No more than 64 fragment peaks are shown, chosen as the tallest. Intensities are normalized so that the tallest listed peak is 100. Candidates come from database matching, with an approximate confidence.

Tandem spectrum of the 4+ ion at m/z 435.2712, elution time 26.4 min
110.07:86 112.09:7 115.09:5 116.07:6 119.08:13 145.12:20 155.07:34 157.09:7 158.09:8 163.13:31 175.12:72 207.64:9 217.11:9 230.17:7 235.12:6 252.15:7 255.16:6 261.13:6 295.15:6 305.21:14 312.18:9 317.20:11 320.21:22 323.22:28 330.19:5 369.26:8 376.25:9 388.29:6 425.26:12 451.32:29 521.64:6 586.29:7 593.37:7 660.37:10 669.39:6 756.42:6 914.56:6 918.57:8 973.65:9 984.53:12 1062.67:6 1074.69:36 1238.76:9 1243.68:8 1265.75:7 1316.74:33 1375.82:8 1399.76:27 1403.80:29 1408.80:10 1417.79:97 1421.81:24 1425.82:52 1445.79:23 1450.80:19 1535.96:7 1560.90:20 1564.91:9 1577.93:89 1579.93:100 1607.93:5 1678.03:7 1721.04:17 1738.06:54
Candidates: {"(tmtpro)-K(tmtpro)WRPHLHR": "99%"}
PTMs: a TMTpro tag on the N-terminus and a TMTpro tag on K1
Theoretical neutral mass: 1737.0560 Da
Mass error: -0.2 ppm
Intensity explained: 24%
Measured neutral mass: 1737.056 Da
Fragment annotation:
110.07 86 immonium H
112.09 7 immonium R-NH3
115.09 5 unassigned
116.07 6 unassigned
119.08 13 unassigned
145.12 20 unassigned
155.07 34 unassigned
157.09 7 unassigned
158.09 8 y1-NH3
163.13 31 unassigned
175.12 72 y1
207.64 9 unassigned
217.11 9 unassigned
230.17 7 unassigned
235.12 6 unassigned
252.15 7 unassigned
255.16 6 unassigned
261.13 6 unassigned
295.15 6 y2-NH3
305.21 14 whole tag
312.18 9 y2
317.20 11 unassigned
320.21 22 unassigned
323.22 28 unassigned
330.19 5 y5^2+
369.26 8 b1^2+
376.25 9 unassigned
388.29 6 unassigned
425.26 12 y3
451.32 29 unassigned
521.64 6 unassigned
586.29 7 unassigned
593.37 7 unassigned
660.37 10 unassigned
669.39 6 unassigned
756.42 6 unassigned
914.56 6 unassigned
918.57 8 unassigned
973.65 9 unassigned
984.53 12 y7-NH3
1062.67 6 b3-NH3
1074.69 36 unassigned
1238.76 9 unassigned
1243.68 8 unassigned
1265.75 7 unassigned
1316.74 33 unassigned
1375.82 8 unassigned
1399.76 27 unassigned
1403.80 29 unassigned
1408.80 10 unassigned
1417.79 97 unassigned
1421.81 24 unassigned
1425.82 52 unassigned
1445.79 23 unassigned
1450.80 19 unassigned
1535.96 7 unassigned
1560.90 20 unassigned
1564.91 9 unassigned
1577.93 89 unassigned
1579.93 100 unassigned
1607.93 5 unassigned
1678.03 7 unassigned
1721.04 17 unassigned
1738.06 54 p

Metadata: The sample was taken from Rattus norvegicus. The sample: material: hippocampus; time: aged (70 weeks old at start); tmt mix: ethanol gavage and water gavage rats; fraction: 24. Peptides were produced with trypsin as the protease. Spectrometer: Q Exactive HF.